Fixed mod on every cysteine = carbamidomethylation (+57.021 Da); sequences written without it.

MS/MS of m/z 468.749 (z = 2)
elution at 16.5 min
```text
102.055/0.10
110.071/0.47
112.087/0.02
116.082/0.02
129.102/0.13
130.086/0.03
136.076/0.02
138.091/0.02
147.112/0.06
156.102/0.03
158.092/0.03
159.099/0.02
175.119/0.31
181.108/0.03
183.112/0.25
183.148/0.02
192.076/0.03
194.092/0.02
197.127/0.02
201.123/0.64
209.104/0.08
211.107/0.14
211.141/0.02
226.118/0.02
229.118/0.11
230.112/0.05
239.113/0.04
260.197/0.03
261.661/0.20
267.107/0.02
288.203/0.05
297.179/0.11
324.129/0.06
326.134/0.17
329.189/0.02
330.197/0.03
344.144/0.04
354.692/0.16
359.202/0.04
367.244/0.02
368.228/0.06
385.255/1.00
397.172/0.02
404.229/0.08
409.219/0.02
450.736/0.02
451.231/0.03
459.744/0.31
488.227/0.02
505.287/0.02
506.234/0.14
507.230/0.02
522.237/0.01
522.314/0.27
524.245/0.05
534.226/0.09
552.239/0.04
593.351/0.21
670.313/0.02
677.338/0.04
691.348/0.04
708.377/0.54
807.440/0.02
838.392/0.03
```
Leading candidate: EVDAHPIR [high]
PTMs: none; Formula: C40H65N13O13; Bond coverage: 7 of 7; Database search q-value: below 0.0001; Protein's organism: Marchantia polymorpha; Observed mass: 935.483 Da
Ion assignments: 175.119: y1, 288.203: y2, 385.255: y3, 522.314: y4, 261.661: y4++, 593.351: y5, 297.179: y5++, 708.377: y6, 354.692: y6++, 807.440: y7, 404.229: y7++, 229.118: b2, 344.144: b3, 552.239: b5, 158.092: y1-NH3, 367.244: y3-H2O, 368.228: y3-NH3, 505.287: y4-NH3, 691.348: y6-NH3, 211.107: b2-H2O, 326.134: b3-H2O, 397.172: b4-H2O, 534.226: b5-H2O, 102.055: a1, 201.123: a2, 524.245: a5, 459.744: precursor-H2O++, 181.108: internal AH-CO, 209.104: internal AH, 324.129: internal DAH, 110.071: imm(H), 112.087: imm(R-NH3)

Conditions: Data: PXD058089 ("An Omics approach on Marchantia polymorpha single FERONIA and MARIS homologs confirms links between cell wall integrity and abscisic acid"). Origin (species): Marchantia polymorpha. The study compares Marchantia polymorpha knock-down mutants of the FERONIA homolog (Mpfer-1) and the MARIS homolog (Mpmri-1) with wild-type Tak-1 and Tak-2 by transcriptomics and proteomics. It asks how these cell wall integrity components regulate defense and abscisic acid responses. Conditions of this sample: run type: fraction series; material: thallus with rhizoids; pooled conditions: Tak-1, Tak-2, Mpfer-1, Mpmri-1; extract: strong cation exchange fractionation; fraction: SCX fraction 8. Digestion protease: trypsin. The fragmentation method was HCD, and the measurements were made on Q Exactive Plus.